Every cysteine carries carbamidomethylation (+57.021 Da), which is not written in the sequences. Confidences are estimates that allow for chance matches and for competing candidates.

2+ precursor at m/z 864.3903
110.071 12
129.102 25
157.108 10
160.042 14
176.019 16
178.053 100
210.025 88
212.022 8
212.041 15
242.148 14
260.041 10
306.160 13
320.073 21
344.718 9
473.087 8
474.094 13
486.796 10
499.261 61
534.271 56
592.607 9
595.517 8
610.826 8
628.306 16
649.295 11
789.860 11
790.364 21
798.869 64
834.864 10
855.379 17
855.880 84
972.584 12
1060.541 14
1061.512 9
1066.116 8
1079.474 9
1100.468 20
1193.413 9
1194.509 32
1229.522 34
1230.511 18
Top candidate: RNIDEHANEDVERM [90%]
Monoisotopic mass: 1726.7693 Da | Mass error: -1.9 ppm | Matched intensity: 41% | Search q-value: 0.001 | Source protein: Ras-related protein Rab-10 (RAB10, P61026) | Location: 105-118 | Taxon: Homo sapiens | Measured neutral mass: 1726.766 Da | Order not fixed by the main ion series: R1-D4, H6-E9, V11-E12
Assignments:
855.880: p-NH3^2
499.261: b4
534.271: y4
1229.522: y10
1194.509: b10
1100.468: y9
855.379: p-H2O^2
628.306: b5
306.160: y2
110.071: imm H
649.295: y5
789.860: b13^2
1079.474: b9

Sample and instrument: The analysed material came from Homo sapiens. For digestion, chymotrypsin was used. MS/MS on Q Exactive Plus, fragmentation by HCD.